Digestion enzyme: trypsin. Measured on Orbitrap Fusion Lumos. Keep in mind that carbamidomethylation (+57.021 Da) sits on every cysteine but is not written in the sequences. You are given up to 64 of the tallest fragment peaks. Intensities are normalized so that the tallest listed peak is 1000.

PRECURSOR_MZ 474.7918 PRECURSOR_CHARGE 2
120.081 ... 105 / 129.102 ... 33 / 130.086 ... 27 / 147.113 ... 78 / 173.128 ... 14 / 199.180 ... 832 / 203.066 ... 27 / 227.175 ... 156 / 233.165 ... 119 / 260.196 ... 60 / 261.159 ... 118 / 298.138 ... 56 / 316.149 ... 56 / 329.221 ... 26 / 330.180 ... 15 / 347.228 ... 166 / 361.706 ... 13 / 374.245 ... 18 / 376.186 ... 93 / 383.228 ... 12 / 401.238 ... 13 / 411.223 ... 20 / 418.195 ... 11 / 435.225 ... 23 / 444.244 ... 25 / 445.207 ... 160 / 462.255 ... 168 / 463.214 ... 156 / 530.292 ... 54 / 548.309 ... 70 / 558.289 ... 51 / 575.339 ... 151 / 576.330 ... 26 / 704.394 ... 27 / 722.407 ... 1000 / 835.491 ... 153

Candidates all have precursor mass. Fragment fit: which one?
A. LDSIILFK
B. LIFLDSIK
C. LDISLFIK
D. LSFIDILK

The answer is LIFLDSIK, option B.

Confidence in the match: 0.99
Assigned peaks: immonium F = 120.081 | y1-H2O = 129.102 | y1-NH3 = 130.086 | y1 = 147.113 | a2 = 199.180 | int(DS) = 203.066 | b2 = 227.175 | int(IF-CO) = 233.165 | y2 = 260.196 | int(IF) = 261.159 | int(LDS-H2O) = 298.138 | int(LDS) = 316.149 | y3-H2O = 329.221 | y3 = 347.228 | y6++ = 361.706 | b3 = 374.245 | int(FLD) = 376.186 | y4-H2O = 444.244 | y4 = 462.255 | int(FLDS) = 463.214 | y5 = 575.339 | y6-H2O = 704.394 | y6 = 722.407 | y7 = 835.491